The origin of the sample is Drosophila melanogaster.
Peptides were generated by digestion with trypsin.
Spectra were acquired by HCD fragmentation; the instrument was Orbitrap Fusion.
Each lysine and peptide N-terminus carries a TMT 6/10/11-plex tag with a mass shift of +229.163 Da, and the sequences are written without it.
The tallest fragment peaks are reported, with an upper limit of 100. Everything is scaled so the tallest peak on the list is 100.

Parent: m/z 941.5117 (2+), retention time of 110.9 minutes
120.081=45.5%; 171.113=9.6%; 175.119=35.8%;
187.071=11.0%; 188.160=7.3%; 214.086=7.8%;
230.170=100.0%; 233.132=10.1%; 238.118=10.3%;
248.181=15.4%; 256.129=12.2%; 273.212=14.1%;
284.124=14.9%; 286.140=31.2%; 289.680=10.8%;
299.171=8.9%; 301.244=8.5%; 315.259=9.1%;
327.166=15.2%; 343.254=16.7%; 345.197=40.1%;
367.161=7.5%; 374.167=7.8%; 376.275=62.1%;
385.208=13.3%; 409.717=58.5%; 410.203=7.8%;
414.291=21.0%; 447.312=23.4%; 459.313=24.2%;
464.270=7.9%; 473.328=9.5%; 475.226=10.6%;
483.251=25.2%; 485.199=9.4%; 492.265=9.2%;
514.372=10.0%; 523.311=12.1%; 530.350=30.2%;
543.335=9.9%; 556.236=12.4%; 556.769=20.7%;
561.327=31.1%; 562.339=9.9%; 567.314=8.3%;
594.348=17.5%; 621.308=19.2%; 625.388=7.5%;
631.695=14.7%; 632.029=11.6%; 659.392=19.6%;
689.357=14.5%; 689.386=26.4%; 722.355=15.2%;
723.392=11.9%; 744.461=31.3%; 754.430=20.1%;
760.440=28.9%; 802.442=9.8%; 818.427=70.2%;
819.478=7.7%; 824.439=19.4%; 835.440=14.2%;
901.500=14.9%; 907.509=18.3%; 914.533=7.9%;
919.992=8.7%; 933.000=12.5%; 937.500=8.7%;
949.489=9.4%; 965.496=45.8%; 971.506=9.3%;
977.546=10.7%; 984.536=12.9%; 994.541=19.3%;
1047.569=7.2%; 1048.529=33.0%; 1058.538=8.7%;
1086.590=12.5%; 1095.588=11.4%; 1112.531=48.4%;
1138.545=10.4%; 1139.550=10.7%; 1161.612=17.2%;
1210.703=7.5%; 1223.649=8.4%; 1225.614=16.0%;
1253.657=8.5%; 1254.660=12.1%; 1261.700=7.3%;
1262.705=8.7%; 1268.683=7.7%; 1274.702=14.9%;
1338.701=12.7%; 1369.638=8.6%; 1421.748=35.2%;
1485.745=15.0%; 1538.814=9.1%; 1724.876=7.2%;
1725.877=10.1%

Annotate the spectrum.
175.119 [y1 +R]; 514.372 [y4 +LLL]; 744.461 [y6 +TE]; 1047.569 [y9 +STD]; 1261.700 [y11 +TL]; 345.197 [b1 +D]; 492.265 [b2 +F]; 621.308 [b3 +E]; 722.355 [b4 +T]; 835.440 [b5 +L]; 1138.545 [b8 +STD]; 464.270 [a2]; 120.081 [immonium F]; 230.170 [whole tag]; 1139.550 [b8 13C]; 1262.705 [y11 13C]

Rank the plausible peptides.
DFETLSTDTELLLR
Estimated confidence: fairly high, 90%

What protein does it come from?
Integrator complex subunit 1 (IntS1, Q9W1C5), residues 1676 to 1689.

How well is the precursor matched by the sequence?
The mass error is +8.2 ppm, as the calculated m/z is 941.5040.